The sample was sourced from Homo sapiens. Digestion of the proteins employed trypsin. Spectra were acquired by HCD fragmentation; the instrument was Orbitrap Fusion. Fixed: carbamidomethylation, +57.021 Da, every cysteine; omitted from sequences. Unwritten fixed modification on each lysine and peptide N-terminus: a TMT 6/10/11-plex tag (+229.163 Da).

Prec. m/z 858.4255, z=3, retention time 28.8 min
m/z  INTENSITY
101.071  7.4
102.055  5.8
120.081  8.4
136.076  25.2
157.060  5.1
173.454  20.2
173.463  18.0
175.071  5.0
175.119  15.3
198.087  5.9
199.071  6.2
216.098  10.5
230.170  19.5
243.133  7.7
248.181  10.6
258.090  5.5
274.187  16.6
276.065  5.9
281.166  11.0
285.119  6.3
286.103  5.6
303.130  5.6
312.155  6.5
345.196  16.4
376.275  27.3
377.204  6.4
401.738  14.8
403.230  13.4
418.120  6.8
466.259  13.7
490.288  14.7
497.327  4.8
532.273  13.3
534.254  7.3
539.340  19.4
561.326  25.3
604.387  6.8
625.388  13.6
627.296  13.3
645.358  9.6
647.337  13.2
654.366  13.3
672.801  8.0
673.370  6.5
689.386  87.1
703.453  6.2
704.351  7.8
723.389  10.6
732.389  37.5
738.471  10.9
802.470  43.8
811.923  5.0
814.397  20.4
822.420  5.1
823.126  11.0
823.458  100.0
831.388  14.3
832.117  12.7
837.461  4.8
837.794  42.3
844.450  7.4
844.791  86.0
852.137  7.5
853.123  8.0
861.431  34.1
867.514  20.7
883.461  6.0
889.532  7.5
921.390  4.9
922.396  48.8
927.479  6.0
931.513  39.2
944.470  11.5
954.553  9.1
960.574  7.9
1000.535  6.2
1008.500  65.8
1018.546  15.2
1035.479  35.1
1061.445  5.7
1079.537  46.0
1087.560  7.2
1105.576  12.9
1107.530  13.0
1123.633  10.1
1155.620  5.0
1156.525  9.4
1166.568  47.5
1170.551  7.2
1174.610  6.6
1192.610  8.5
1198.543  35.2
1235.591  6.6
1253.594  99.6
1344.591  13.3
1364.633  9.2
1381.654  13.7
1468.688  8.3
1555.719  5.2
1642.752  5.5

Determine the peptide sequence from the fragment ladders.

With m/z 858.4255 and charge 3+, the precursor has a neutral mass of 2572.255 Da.

y fragments, read from the C-terminus, starting with one water and one proton (19.018):
y1 175.119: +156.101 = R
y2 274.187: +99.068 = V
y3 403.230: +129.043 = E
y4 532.273: +129.043 = E
y5 645.358: +113.085 = L/I
y6 732.389: +87.031 = S
y7 861.431: +129.042 = E
y8 1008.500: +147.069 = F
y9 1079.537: +71.037 = A
y10 1166.568: +87.031 = S
y11 1253.594: +87.026 = S
y12 1381.654: +128.060 = Q
y13 1468.688: +87.034 = S
y14 1555.719: +87.031 = S
y15 1642.752: +87.033 = S
Going from the last y ion to the whole peptide (MH+): 930.51 = residues left unassigned

From the N-terminus, the b series, with one proton (1.007) as its origin:
b1 377.204: +376.197 = M(+15.99) with the terminal +229.16
b2 490.288: +113.084 = L/I
b3 561.326: +71.038 = A
b4 689.386: +128.060 = Q
b5 802.470: +113.084 = L/I
b6 931.513: +129.043 = E
b7 1018.546: +87.033 = S
b8 1105.576: +87.030 = S
b9 1192.610: +87.034 = S

It matches M[Oxidation]IAQIESSSQSSAFESLEEVR, which is 2572.253 Da by calculation. These steps cannot tell L from I.

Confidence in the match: confident, 99%
Ion assignments:
101.071 immonium Q
102.055 immonium E
120.081 immonium F
157.060 int SS-H2O
175.071 int SS
175.119 y1
198.087 int SQ-H2O
216.098 int SQ
230.170 intact tag
243.133 int IE
274.187 y2
285.119 int SSQ-H2O
303.130 int SSQ
377.204 b1
403.230 y3
490.288 b2
497.327 b3-CH4SO
532.273 y4
561.326 b3
625.388 b4-CH4SO
645.358 y5
689.386 b4
732.389 y6
738.471 b5-CH4SO
802.470 b5
861.431 y7
867.514 b6-CH4SO
931.513 b6
1000.535 b7-H2O
1008.500 y8
1018.546 b7
1079.537 y9
1087.560 b8-H2O
1105.576 b8
1166.568 y10
1192.610 b9
1235.591 y11-H2O
1253.594 y11
1364.633 y12-NH3
1381.654 y12
1468.688 y13
1555.719 y14
1642.752 y15